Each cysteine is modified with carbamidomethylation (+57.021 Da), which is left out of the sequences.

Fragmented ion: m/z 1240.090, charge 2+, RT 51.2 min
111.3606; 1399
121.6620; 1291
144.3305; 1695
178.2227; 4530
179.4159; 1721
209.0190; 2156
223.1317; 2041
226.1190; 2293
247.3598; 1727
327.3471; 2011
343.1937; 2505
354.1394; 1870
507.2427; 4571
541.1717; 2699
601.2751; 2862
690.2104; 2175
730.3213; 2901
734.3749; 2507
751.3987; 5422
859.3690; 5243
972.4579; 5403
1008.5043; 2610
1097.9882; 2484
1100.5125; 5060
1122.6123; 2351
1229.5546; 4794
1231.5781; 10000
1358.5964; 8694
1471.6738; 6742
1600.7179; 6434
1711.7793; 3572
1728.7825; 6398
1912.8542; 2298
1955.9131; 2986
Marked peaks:
- 343.1937: y3
- 507.2427: b4-NH3
- 601.2751: y5
- 730.3213: y6
- 734.3749: b6-NH3
- 751.3987: b6
- 859.3690: y7
- 972.4579: y8
- 1008.5043: b8
- 1097.9882: y18-NH3²⁺
- 1100.5125: y9
- 1229.5546: y10
- 1231.5781: p-NH3²⁺
- 1358.5964: y11
- 1471.6738: y12
- 1600.7179: y13
- 1711.7793: y14-NH3
- 1728.7825: y14
- 1955.9131: y16
Peptide candidates:
1. K[Label:13C(6)15N(2)]MQQNIQELEEQLEEEESAR[Label:13C(6)15N(4)], probability 99%
Modified residues: a heavy SILAC label on K1 and a heavy SILAC label on R20 | Intensity explained: 74% | Protein match: Myosin-9 (MYH9, P35579) | Organism: Homo sapiens | Observed mass: 2478.165 Da

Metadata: The biological material was derived from Homo sapiens. Sample details: strain: PC-3; material: cells; extract: streptavidin pull-down of APEX-biotinylated proteins; silac mix: light empty-vector APEX control and heavy APEX-G3BP1. Digested with trypsin. The mass spectrometer used was Orbitrap Fusion Lumos, with HCD as the fragmentation method.